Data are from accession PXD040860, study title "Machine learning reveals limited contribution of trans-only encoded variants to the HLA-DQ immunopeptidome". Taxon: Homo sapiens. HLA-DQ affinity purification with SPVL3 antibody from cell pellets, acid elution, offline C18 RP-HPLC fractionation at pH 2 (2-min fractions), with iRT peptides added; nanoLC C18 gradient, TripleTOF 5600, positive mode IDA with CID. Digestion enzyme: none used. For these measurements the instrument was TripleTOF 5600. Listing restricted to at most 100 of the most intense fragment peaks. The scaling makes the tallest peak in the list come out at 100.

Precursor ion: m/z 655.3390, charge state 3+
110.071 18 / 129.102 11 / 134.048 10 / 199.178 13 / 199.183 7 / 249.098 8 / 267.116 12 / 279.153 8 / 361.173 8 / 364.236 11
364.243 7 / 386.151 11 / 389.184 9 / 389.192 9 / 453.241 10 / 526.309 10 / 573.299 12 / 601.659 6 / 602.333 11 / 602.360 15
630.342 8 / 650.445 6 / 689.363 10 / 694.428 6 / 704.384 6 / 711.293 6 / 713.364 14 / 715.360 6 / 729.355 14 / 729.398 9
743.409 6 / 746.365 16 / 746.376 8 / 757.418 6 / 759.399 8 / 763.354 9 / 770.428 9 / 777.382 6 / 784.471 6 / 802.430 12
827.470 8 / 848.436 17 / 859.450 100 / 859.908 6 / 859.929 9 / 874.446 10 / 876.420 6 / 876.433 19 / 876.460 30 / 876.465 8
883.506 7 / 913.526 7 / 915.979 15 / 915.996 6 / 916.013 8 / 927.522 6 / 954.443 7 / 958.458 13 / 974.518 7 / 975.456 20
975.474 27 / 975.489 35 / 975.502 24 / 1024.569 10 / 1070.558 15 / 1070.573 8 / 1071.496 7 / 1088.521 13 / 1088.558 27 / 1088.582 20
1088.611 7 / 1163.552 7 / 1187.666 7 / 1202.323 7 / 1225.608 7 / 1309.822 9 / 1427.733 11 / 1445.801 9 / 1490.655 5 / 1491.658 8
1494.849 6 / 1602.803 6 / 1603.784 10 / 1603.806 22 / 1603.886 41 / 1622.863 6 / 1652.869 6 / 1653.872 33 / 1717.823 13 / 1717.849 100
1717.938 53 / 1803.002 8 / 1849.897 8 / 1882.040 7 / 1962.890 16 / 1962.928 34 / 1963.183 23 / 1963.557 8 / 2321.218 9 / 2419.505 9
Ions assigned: 110.071 (immonium H) | 134.048 (y1) | 199.178 (a2) | 361.173 (y3) | 364.236 (b3) | 389.192 (b6++) | 630.342 (b5) | 729.398 (b12-NH3++) | 759.399 (y6) | 777.382 (b6) | 802.430 (b13++) | 859.450 (b14++) | 874.446 (y7) | 876.433 (b7) | 915.979 (b15++) | 958.458 (y8-NH3) | 975.474 (y8) | 1070.558 (y9-H2O) | 1071.496 (y9-NH3) | 1088.558 (y9) | 1187.666 (y10) | 1603.806 (b13) | 1653.872 (b14-CH4SO) | 1717.849 (b14)
Sequence: LIHEHM[Oxidation]VITDRIENID (prob. 99%)
Formula: C84H138N24O28S
Calculated mass: 1962.9833 Da
Matched intensity: 37%
From protein: Integral membrane protein 2B (ITM2B, Q9Y287)
Residues: 198-213
Taxon: Homo sapiens
Measured neutral mass: 1962.995 Da
Residues the ladder does not order: L1-H3, E4-H5, R11-E13